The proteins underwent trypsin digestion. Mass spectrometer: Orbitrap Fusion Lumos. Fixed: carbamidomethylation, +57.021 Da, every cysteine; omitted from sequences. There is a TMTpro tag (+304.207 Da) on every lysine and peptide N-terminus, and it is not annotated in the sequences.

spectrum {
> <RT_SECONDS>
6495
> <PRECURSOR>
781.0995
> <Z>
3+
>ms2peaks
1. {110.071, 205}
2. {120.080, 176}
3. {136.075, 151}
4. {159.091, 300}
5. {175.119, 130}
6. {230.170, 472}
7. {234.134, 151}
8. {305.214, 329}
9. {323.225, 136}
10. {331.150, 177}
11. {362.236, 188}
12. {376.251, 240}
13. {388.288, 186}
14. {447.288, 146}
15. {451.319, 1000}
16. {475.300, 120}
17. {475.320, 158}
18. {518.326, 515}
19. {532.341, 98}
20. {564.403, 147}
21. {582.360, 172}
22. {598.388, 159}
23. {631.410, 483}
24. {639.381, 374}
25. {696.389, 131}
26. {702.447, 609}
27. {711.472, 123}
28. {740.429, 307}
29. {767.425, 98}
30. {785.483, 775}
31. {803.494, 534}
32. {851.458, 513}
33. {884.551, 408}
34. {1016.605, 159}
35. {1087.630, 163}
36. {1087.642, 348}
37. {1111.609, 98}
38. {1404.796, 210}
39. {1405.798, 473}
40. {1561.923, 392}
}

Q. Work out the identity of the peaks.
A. 451.319 (y1) | 582.360 (y2) | 639.381 (y3) | 740.429 (y4) | 376.251 (b1) | 447.288 (b2) | 518.326 (b3) | 631.410 (b4) | 702.447 (b5) | 803.494 (b6) | 1016.605 (b8) | 1087.642 (b9) | 851.458 (y5-NH3) | 785.483 (b6-H2O) | 884.551 (b7-H2O) | 159.091 (imm W) | 305.214 (tag ion)

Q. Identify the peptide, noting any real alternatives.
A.
1. AAALATVNAWAEQTGMK - 0.99

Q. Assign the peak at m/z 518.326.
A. m/z 518.326, ion b3, the first 3 residues (AAA), charge 1+.

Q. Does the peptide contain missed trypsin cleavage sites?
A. It has none.